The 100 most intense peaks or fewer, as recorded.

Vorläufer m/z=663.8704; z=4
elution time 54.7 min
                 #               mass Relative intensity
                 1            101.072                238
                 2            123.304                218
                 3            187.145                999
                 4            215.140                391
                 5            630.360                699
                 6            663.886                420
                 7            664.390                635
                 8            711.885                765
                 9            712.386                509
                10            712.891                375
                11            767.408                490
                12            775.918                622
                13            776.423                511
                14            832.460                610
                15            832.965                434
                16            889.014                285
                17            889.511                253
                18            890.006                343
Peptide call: TLLDTGFQLLQYLEEDSKKLAAR (prob. 0.90)
PTMs: none
Formula: C119H194N30O38
Calculated mass: 2651.4170 Da
Intensity explained: 86%
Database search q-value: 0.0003
Protein: Adenylyl-sulfate reductase subunit alpha (aprA, A0A4P6HRV0)
Location: 564-586
Precursor neutral mass: 2651.452 Da
Order not fixed by the main ion series: T1-L2, L3-Q8, L13-R23
Fragment ions: {"630.360": "y11++", "711.885": "y12++", "775.918": "y13++", "832.460": "y14++", "889.014": "y15++", "215.140": "b2", "767.408": "y13-NH3++", "187.145": "a2", "101.072": "immonium Q", "712.386": "y12++ M+1", "712.891": "y12++ M+2", "776.423": "y13++ M+1", "832.965": "y14++ M+1", "889.511": "y15++ M+1", "890.006": "y15++ M+2"}

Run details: Sample details: material: cells; genotype: wild type; treatment: electron donor: ethanol; dose: 20 mM; medium: sulfate basal medium with cobalt and vitamin B12; time: mid-exponential phase. Digest: trypsin. Tandem mass spectra were obtained on Orbitrap Exploris 480 by means of HCD fragmentation.